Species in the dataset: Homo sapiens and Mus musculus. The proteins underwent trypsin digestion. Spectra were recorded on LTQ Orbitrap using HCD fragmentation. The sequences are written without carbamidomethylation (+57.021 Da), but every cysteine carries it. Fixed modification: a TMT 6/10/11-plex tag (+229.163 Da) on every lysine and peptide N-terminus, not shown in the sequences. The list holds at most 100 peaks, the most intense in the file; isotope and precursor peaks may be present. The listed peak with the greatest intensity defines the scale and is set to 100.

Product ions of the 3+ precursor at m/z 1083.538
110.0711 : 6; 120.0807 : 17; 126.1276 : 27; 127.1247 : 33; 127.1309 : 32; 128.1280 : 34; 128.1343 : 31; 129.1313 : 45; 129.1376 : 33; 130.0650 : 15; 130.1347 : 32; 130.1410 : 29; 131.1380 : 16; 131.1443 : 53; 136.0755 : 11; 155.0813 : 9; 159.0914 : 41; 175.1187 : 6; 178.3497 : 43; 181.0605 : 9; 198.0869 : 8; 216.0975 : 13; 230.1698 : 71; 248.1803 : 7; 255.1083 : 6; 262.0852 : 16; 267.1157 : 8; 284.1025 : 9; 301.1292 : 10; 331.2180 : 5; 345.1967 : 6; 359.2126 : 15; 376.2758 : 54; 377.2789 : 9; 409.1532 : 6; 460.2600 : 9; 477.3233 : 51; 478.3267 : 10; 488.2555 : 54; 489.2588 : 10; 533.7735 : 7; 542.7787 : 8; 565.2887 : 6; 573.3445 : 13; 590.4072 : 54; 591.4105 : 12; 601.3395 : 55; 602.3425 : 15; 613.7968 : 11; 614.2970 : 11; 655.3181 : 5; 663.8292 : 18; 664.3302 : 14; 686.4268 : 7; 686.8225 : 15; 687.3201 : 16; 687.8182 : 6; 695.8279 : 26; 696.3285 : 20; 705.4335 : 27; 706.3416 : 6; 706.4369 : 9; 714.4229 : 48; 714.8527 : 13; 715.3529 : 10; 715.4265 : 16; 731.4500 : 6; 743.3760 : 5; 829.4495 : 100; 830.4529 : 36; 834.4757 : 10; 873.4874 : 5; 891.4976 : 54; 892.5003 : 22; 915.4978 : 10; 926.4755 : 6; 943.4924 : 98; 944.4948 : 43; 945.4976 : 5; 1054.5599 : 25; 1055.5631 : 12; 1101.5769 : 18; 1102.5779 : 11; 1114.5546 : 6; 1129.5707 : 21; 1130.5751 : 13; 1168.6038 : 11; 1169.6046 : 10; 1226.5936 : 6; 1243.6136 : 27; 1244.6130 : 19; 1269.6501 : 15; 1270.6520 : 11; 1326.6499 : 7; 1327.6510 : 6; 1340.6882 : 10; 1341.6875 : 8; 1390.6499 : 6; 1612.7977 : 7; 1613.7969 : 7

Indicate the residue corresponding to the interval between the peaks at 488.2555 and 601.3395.
A residue mass of 113.0841, that of leucine or isoleucine (L/I), matches the observed gap of 113.0840.

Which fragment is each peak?
| m/z | ion |
|---|---|
| 376.2758 | y1 |
| 477.3233 | y2 |
| 590.4072 | y3 |
| 705.4335 | y4 |
| 834.4757 | y5 |
| 891.4976 | y6 |
| 1054.5599 | y7 |
| 1168.6038 | y8 |
| 1269.6501 | y9 |
| 1340.6882 | y10 |
| 1612.7977 | y13 |
| 359.2126 | b1 |
| 488.2555 | b2 |
| 601.3395 | b3 |
| 714.4229 | b4 |
| 829.4495 | b5 |
| 943.4924 | b6 |
| 1129.5707 | b7 |
| 1243.6136 | b8 |
| 1390.6499 | b9 |
| 873.4874 | y6-H2O |
| 1226.5936 | b8-NH3 |
| 1326.6499 | b9-CH4SO |
| 331.2180 | a1 |
| 460.2600 | a2 |
| 573.3445 | a3 |
| 686.4268 | a4 |
| 915.4978 | a6 |
| 1101.5769 | a7 |
| 198.0869 | internal SQ-H2O |
| 216.0975 | internal SQ |
| 262.0852 | internal NM[Oxidation] |
| 301.1292 | internal NW |
| 409.1532 | internal NM[Oxidation]F |
| 120.0807 | F immonium |
| 136.0755 | Y immonium |
| 159.0914 | W immonium |
| 230.1698 | whole tag |
| 126.1276 | tag reporter |
| 127.1247 | tag reporter |
| 127.1309 | tag reporter |
| 128.1280 | tag reporter |
| 128.1343 | tag reporter |
| 129.1313 | tag reporter |
| 129.1376 | tag reporter |
| 130.1347 | tag reporter |
| 130.1410 | tag reporter |
| 131.1380 | tag reporter |
| 131.1443 | tag reporter |
| 377.2789 | y1 13C |
| 478.3267 | y2 13C |
| 489.2588 | b2 13C |
| 591.4105 | y3 13C |
| 602.3425 | b3 13C |
| 706.4369 | y4 13C |
| 715.4265 | b4 13C |
| 830.4529 | b5 13C |
| 892.5003 | y6 13C |
| 944.4948 | b6 13C |
| 945.4976 | b6 13C2 |
| 1055.5631 | y7 13C |
| 1102.5779 | a7 13C |
| 1130.5751 | b7 13C |
| 1169.6046 | y8 13C |
| 1244.6130 | b8 13C |
| 1270.6520 | y9 13C |
| 1327.6510 | b9-CH4SO 13C |
| 1341.6875 | y10 13C |
| 1613.7969 | y13 13C |

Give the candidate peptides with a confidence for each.
EEILDNWNM[Oxidation]FVGSQATNYGEDLTK 90%

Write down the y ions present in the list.
y1, y2, y3, y4, y5, y6, y7, y8, y9, y10 and y13.

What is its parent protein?
Reticulocalbin-1 (Rcn1, Q05186, Mus musculus), residues 297 to 320.

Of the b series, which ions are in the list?
b1, b2, b3, b4, b5, b6, b7, b8 and b9.